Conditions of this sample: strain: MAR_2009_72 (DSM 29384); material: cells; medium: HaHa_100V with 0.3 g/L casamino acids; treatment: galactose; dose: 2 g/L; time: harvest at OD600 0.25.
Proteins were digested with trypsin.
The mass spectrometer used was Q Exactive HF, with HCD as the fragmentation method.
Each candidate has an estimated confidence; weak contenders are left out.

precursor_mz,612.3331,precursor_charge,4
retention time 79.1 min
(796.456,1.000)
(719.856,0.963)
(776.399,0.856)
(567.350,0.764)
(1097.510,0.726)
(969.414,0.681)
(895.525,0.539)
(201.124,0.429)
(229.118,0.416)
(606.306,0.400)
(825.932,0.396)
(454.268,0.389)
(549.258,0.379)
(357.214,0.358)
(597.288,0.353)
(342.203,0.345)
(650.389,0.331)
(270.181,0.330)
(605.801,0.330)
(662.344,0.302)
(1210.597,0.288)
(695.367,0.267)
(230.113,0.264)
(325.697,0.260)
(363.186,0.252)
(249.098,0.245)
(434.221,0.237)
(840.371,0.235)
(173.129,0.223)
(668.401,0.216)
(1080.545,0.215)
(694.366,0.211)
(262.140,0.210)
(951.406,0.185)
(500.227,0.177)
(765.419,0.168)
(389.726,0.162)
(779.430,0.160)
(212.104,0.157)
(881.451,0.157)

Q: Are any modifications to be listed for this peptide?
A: No, none.

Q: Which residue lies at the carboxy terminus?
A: K = lysine.

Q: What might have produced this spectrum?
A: KIDPITQVLDIIKENEYATDK, probability 0.99

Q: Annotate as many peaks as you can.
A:
ion	m/z
int ID-28	201.124
int TQ-18	212.104
int ID	229.118
int TQ	230.113
y2	262.140
b6-18^2	325.697
int LDI	342.203
b3	357.214
y3	363.186
b7-18^2	389.726
y4	434.221
b4	454.268
y9^2	549.258
b5	567.350
y5	597.288
y10^2	605.801
y10^2 iso1	606.306
b6-18	650.389
y11^2	662.344
b6	668.401
y12^2	719.856
y13^2	776.399
b7-17	779.430
b7	796.456
y14^2	825.932
y7	840.371
y15-17^2	881.451
b8	895.525
y8-18	951.406
y8	969.414
y9	1097.510
y10	1210.597

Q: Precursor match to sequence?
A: Referenced to the computed m/z of 612.3323, the error is +1.2 ppm.

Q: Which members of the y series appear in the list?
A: y2, y3, y4, y5, y7, y8, y9, y10, y11, y12, y13 and y14.

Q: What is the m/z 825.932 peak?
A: m/z 825.932 represents y14^2, namely the last 14 residues (VLDIIKENEYATDK), charge 2+.